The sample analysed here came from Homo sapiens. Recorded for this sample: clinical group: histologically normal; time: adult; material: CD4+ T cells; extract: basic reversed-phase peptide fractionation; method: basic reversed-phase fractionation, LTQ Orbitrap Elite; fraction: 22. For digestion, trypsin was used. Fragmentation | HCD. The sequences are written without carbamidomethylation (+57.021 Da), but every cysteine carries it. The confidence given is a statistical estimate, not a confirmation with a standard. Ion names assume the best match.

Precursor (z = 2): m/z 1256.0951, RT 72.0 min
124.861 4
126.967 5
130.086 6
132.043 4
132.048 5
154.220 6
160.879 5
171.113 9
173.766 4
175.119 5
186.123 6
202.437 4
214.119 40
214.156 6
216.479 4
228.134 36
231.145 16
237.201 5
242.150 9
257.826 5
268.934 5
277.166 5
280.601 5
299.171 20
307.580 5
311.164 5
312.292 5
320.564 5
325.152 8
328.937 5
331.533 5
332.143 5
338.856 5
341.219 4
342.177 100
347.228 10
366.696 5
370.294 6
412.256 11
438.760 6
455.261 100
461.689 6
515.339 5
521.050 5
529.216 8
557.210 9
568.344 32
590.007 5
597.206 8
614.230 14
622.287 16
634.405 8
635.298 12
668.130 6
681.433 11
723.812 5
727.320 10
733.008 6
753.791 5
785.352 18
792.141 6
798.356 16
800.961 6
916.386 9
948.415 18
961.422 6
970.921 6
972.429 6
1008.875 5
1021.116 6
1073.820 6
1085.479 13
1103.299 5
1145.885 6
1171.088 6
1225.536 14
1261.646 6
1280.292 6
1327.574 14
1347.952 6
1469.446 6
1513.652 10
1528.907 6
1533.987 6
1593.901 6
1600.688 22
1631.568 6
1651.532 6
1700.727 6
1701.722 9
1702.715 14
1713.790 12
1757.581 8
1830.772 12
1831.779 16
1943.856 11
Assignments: 455.261 is b(4), 342.177 is b(3), 214.119 is b(2), 228.134 is int. VQ, 568.344 is b(5), 1600.688 is y(13), 785.352 is y(6), 948.415 is y(7), 1831.779 is y(15) 13C, 622.287 is y(5), 1702.715 is y(14) 13C, 1327.574 is y(10), 1085.479 is y(8), 1830.772 is y(15), 681.433 is b(6), 1943.856 is y(16), 347.228 is y(3), 1513.652 is y(12), 242.150 is int. QL, 1701.722 is y(14), 325.152 is b(3)-NH3, 186.123 is a(2), 214.156 is int. QL-CO, 972.429 is y(16) 2+, 130.086 is y(1)-NH3, 341.219 is int. VQL
Rank 1: [Carbamyl]-AVQLLLETSADNQHYYCDSLK 99%
Modifications: carbamylation on the N-terminus
Elemental formula: C108H167N29O38S
Calculated mass: 2510.1748 Da
Precursor error: +0.4 ppm
Matched intensity: 54%
Backbone bonds with an ion: 14 of 20
Protein's organism: Homo sapiens
Precursor neutral mass: 2510.176 Da